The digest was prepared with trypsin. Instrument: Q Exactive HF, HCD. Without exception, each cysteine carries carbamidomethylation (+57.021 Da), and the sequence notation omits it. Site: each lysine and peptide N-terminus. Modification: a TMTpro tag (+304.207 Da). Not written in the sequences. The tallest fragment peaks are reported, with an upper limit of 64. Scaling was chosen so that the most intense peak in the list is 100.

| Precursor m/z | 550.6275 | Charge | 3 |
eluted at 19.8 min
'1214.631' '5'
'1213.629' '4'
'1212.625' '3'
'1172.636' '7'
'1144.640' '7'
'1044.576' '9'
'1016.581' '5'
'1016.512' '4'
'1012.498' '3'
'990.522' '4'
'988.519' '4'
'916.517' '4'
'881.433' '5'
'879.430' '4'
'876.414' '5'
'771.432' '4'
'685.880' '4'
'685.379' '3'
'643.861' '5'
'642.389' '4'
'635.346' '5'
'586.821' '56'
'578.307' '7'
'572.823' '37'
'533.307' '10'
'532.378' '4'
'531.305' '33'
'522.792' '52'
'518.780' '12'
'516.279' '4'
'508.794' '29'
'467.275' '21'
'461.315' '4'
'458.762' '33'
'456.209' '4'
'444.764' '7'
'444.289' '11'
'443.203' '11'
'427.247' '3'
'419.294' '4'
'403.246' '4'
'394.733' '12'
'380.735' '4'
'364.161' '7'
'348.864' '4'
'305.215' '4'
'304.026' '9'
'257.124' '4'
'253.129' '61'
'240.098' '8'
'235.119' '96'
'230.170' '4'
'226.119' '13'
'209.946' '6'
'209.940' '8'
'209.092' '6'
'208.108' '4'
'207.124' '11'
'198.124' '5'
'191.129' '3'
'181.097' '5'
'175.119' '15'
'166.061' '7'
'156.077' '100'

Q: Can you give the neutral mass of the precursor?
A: From (m/z − 1.00728) × 3 we get 1648.861 Da.

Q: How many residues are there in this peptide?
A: Number of residues: 11.

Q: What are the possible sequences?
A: RPTEQQQPQPH, firm

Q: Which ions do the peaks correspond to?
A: y1 = 156.08 | QP-CO internal = 198.12 | QP internal = 226.12 | y2-H2O = 235.12 | y2 = 253.13 | QQ internal = 257.12 | cleaved tag = 305.22 | y3-NH3 = 364.16 | b4++ = 394.73 | PTEQ internal = 456.21 | b5++ = 458.76 | b1 = 461.32 | b6++ = 522.79 | b7-NH3++ = 578.31 | b7++ = 586.82 | b8++ = 635.35 | b3-NH3 = 642.39 | b4-NH3 = 771.43 | b5 = 916.52 | a6 = 1016.58 | b6 = 1044.58 | a7 = 1144.64 | b7 = 1172.64

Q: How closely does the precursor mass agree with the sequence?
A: Taking 550.6275 as the calculated m/z, the error equals 0.0 ppm.

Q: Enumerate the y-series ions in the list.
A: y1 and y2.

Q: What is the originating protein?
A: LIM and SH3 domain protein 1 (Lasp1, Q99MZ8), residues 154 to 164.